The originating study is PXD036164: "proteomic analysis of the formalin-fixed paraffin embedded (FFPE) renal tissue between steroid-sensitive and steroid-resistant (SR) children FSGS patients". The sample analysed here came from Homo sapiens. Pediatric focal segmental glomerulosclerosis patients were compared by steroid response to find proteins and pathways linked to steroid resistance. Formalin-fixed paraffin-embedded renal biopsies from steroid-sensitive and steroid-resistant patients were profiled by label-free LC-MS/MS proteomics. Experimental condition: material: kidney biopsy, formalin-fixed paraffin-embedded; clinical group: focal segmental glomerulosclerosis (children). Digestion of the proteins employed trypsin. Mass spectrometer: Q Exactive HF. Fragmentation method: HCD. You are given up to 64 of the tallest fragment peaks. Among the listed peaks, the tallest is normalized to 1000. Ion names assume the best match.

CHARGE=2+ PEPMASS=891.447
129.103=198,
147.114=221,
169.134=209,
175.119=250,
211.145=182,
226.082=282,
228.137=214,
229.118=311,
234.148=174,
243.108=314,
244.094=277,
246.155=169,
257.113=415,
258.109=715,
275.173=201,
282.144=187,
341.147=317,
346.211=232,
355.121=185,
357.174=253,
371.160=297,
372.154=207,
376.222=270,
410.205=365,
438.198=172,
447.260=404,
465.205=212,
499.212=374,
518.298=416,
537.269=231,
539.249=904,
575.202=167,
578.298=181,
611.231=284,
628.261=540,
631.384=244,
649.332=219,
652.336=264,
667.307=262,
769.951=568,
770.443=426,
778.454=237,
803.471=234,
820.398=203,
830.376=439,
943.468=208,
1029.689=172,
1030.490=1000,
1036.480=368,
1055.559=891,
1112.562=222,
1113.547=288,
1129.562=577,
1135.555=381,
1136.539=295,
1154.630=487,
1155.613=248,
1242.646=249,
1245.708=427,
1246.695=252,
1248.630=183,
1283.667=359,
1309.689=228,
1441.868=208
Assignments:
129.103: y1-H2O
147.114: y1
229.118: a2
257.113: b2
275.173: y3
346.211: y4
371.160: b3
372.154: int. NQE
447.260: y5
499.212: b4
518.298: y6
611.231: b5-NH3
628.261: b5
631.384: y7
778.454: y8
1055.559: y10
1154.630: y11
1283.667: y12
Candidate sequences: {"(+27.99)-DINQEVYNFLATAGAK": "85%", "something unlisted": "15%"}
Modified residues: formylation on the N-terminus | Elemental formula: C79H120N20O27 | Monoisotopic mass: 1780.8632 Da | Measured neutral mass: 1780.879 Da | Order taken from the database: D1-I2, Y7-N8, G14-A15